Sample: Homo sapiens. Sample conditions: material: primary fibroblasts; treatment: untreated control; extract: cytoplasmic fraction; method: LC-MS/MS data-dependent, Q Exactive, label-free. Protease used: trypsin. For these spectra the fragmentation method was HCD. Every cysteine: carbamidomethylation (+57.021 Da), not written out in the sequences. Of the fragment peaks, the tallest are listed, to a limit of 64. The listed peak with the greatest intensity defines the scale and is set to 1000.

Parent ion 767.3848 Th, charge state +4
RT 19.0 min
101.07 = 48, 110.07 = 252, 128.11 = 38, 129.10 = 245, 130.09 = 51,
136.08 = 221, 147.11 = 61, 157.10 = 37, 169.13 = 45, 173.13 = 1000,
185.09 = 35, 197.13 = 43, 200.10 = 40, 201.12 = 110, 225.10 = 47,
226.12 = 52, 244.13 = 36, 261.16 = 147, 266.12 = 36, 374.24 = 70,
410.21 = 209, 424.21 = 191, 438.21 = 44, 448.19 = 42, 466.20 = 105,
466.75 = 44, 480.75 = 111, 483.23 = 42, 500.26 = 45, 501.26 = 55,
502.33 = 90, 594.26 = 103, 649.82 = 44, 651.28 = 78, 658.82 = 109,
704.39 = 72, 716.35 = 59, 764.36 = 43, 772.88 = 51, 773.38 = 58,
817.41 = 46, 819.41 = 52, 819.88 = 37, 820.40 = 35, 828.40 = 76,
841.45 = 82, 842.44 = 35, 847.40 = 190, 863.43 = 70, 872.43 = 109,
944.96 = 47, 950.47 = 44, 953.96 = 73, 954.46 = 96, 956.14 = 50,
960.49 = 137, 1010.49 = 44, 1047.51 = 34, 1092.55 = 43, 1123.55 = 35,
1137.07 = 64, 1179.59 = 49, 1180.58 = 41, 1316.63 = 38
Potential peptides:
1. SLPSGSHQGPVIYAQLDHSGGHHSDKINK (confidence 99%)
Modified residues: none | Theoretical neutral mass: 3065.5067 Da | Bond coverage: 16 of 28 | From protein: Myelin protein zero-like protein 1 (MPZL1, O95297) | Residues: 229-257 | Species: Homo sapiens | Measured neutral mass: 3065.510 Da
Assigned peaks: imm Q at 101.07; imm H at 110.07; y1-H2O at 129.10; y1-NH3 at 130.09; imm Y at 136.08; y1 at 147.11; PS-CO internal at 157.10; PV-CO internal at 169.13; a2 at 173.13; PS internal at 185.09; PV internal at 197.13; AQ internal at 200.10; b2 at 201.12; SH internal at 225.10; y2-NH3 at 244.13; y2 at 261.16; HQ internal at 266.12; y3 at 374.24; PSGSH internal at 466.20; y8-H2O 2+ at 480.75; y4 at 502.33; PSGSHQ internal at 594.26; y12-H2O 2+ at 649.82; y12 2+ at 658.82; y6 at 704.39; y13 2+ at 716.35; y14-NH3 2+ at 764.36; y14 2+ at 772.88; y14 2+ M+1 at 773.38; y15-NH3 2+ at 828.40; y7 at 841.45; y16-H2O 2+ at 863.43; y16 2+ at 872.43; y17-H2O 2+ at 944.96; y17 2+ at 953.96; y17 2+ M+1 at 954.46; y27 3+ at 956.14; y8-H2O at 960.49; y18 2+ at 1010.49; b11 at 1047.51; y10 at 1092.55; y21 2+ at 1137.07; y11 at 1179.59; y12 at 1316.63